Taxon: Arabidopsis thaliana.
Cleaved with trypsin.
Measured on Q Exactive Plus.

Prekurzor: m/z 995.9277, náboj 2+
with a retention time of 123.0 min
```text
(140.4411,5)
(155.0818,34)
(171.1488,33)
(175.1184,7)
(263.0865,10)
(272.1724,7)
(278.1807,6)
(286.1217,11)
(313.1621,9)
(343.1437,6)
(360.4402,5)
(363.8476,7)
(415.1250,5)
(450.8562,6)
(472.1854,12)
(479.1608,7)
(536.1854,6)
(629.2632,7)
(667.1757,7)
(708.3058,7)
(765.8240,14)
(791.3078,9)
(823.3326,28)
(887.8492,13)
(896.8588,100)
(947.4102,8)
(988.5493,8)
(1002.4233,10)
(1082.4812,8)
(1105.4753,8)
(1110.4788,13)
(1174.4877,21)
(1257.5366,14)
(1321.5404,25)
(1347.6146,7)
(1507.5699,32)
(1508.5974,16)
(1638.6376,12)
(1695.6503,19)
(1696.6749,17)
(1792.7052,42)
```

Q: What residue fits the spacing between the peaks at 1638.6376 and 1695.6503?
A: The two peaks differ by 57.0127; this matches glycine (G), residue mass 57.0215.

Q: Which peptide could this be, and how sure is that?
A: VVPGMGEFGDRYFGTDDE - 99%

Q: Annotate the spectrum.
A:
internal PG 155.08
a2 171.15
y2 263.09
internal PGM 286.12
internal PGMG 343.14
internal PGMGE 472.19
y4 479.16
y5 536.19
y16-18^2+ 887.85
y16^2+ 896.86
y8 1002.42
y10 1174.49
y11 1321.54
y13 1507.57
y14 1638.64
y15 1695.65
y16 1792.71

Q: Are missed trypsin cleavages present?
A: After R11; 1 in total.